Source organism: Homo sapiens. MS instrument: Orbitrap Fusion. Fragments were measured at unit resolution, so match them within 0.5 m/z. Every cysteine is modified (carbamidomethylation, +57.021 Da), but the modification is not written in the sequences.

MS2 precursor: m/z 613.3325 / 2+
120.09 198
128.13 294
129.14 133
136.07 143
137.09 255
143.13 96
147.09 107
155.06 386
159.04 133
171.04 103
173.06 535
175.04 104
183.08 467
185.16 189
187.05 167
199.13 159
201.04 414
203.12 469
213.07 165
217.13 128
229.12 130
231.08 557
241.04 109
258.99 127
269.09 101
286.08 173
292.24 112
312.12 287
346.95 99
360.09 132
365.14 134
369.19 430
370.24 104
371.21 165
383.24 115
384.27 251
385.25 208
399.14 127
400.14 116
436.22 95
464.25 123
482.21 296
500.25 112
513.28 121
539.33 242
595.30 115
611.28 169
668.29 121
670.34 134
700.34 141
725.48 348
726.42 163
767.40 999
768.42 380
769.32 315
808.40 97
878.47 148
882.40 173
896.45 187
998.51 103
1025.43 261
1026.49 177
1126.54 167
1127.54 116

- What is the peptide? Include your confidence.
  * VTEEPMGITLK(+8.01) (very strong, 99%)

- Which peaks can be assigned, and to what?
  137.09 → y1-H2O
155.06 → y1
173.06 → a2
183.08 → b2-H2O
201.04 → b2
312.12 → b3-H2O
369.19 → y3
370.24 → y3 isotope
384.27 → y7^2
464.25 → y4-H2O
482.21 → y4
513.28 → y9^2
539.33 → y5
670.34 → y6
767.40 → y7
768.42 → y7 isotope
878.47 → y8-H2O
896.45 → y8
1025.43 → y9
1026.49 → y9 isotope
1126.54 → y10
1127.54 → y10 isotope

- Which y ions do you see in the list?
  y1, y3, y4, y5, y6, y7, y8, y9 and y10.